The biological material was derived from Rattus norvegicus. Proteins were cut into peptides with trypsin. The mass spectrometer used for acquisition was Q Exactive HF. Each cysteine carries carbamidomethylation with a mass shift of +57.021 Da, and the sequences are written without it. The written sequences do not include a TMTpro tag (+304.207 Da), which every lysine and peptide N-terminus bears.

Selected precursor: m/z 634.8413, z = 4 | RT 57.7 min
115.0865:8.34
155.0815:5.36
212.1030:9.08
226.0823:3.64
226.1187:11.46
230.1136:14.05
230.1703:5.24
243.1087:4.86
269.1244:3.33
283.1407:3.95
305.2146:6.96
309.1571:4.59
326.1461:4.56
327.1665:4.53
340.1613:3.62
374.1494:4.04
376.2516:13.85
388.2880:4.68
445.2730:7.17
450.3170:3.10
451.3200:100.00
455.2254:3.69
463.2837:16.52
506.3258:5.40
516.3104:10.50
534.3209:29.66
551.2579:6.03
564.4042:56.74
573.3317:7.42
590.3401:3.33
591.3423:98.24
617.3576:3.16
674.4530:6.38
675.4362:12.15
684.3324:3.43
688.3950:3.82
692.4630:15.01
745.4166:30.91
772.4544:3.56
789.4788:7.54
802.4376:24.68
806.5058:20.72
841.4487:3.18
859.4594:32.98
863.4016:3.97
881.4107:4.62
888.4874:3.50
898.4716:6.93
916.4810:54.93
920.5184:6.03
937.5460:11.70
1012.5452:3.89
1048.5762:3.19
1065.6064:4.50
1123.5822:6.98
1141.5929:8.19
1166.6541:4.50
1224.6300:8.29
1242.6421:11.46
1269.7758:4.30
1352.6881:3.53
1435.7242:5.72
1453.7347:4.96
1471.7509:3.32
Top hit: ASAGPGGGGPQTQTQMNQLK (confidence 99%)
Mods: only the fixed ones | Calculated mass: 2535.3361 Da | Mass error: +0.0 ppm | Share of listed intensity explained: 92% | Cleavages seen: 18 of 19 | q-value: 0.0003 | From protein: Probable ATP-dependent RNA helicase DDX6 (Ddx6, D3ZD73) | Taxon: Rattus norvegicus | Precursor neutral mass: 2535.336 Da
Interpreted peaks:
451.3200: y1+
564.4042: y2+
692.4630: y3+
806.5058: y4+
937.5460: y5+
1065.6064: y6+
1166.6541: y7+
376.2516: b1+
463.2837: b2+
534.3209: b3+
591.3423: b4+
688.3950: b5+
745.4166: b6+
802.4376: b7+
859.4594: b8+
916.4810: b9+
1141.5929: b11+
1242.6421: b12+
1471.7509: b14+
674.4530: y3-H2O+
675.4362: y3-NH3+
789.4788: y4-NH3+
920.5184: y5-NH3+
1048.5762: y6-NH3+
445.2730: b2-H2O+
516.3104: b3-H2O+
573.3317: b4-H2O+
841.4487: b8-H2O+
898.4716: b9-H2O+
1123.5822: b11-H2O+
1224.6300: b12-H2O+
1352.6881: b13-H2O+
1453.7347: b14-H2O+
506.3258: a3+
888.4874: a9+
155.0815: internal-GP
212.1030: internal-GPG
226.1187: internal-PQ
230.1136: internal-QT
243.1087: internal-NQ
269.1244: internal-GPGG
283.1407: internal-GPQ
309.1571: internal-PQT-H2O
326.1461: internal-PGGGG
327.1665: internal-PQT
340.1613: internal-GGPQ
374.1494: internal-QMN
455.2254: internal-PQTQ
684.3324: internal-PQTQTQ
305.2146: intact tag